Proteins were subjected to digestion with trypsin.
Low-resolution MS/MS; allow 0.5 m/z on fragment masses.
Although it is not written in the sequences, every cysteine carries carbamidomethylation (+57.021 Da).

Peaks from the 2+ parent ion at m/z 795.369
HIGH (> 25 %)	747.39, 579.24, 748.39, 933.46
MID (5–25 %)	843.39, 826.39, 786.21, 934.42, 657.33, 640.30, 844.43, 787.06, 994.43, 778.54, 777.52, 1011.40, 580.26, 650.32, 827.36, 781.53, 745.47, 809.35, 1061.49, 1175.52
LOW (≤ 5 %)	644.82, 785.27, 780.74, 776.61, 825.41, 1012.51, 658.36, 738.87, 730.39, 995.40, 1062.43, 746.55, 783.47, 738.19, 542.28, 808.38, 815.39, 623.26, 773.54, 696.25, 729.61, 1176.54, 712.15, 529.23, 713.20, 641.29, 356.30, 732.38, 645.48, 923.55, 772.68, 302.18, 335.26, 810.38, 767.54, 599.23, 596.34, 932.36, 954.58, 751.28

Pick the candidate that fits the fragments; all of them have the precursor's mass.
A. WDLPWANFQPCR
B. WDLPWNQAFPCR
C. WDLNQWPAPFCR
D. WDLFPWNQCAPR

Option C.

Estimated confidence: 0.99
Matched peaks:
335.26	y(2)
579.24	y(4)
650.32	y(5)
747.39	y(6)
933.46	y(7)
1061.49	y(8)
1175.52	y(9)
644.82	y(10) 2+
529.23	b(4)
657.33	b(5)
843.39	b(6)
1011.40	b(8)
730.39	y(6)-NH3
640.30	b(5)-NH3
825.41	b(6)-H2O
826.39	b(6)-NH3
994.43	b(8)-NH3
815.39	a(6)
786.21	parent-H2O 2+
580.26	y(4) iso1
641.29	b(5)-NH3 iso1
658.36	b(5) iso1
748.39	y(6) iso1
827.36	b(6)-NH3 iso1
844.43	b(6) iso1
934.42	y(7) iso1
995.40	b(8)-NH3 iso1
1012.51	b(8) iso1
1062.43	y(8) iso1
1176.54	y(9) iso1